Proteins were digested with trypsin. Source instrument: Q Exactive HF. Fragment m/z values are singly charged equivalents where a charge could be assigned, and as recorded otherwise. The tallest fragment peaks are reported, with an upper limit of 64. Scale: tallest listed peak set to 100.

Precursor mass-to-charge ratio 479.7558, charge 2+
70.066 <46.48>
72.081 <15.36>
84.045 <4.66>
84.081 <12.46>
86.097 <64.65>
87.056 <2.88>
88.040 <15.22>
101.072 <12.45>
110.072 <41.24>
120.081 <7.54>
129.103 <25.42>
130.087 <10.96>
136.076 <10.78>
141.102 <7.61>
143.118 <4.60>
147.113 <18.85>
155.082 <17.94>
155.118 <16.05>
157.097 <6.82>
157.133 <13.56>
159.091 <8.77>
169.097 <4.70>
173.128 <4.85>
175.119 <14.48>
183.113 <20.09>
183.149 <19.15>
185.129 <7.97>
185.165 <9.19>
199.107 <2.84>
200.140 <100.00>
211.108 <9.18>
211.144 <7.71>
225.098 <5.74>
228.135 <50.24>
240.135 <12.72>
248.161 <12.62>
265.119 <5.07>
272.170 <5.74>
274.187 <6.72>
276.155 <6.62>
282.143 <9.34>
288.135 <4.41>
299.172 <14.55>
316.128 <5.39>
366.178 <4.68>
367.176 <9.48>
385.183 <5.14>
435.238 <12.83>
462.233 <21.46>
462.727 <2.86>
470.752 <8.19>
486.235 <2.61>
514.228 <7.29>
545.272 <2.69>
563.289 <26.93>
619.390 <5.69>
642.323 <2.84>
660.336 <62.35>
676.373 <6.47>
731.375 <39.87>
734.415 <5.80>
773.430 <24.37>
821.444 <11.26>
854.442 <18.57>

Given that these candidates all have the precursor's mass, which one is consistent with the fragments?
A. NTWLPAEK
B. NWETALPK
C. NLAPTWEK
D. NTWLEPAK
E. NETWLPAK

(C)
Matches (b and y ions) = 2 for A, 1 for B, 9 for C, 1 for D and 1 for E.

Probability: 90%
Fragment annotation: P immonium 70.07; E-18 immonium 84.05; K-17 immonium 84.08; L/I immonium 86.10; a1 87.06; y1-18 129.10; y1-17 130.09; internal AP-28 141.10; y1 147.11; internal LA-28 157.13; W immonium 159.09; internal AP 169.10; internal LA 185.13; internal PT 199.11; a2 200.14; b2-17 211.11; b2 228.14; y2 276.16; y4^2 282.14; internal TW 288.14; b3 299.17; internal WE 316.13; y3 462.23; p-18^2 470.75; internal PTWE 514.23; y4-18 545.27; y4 563.29; y5-18 642.32; y5 660.34; y6 731.38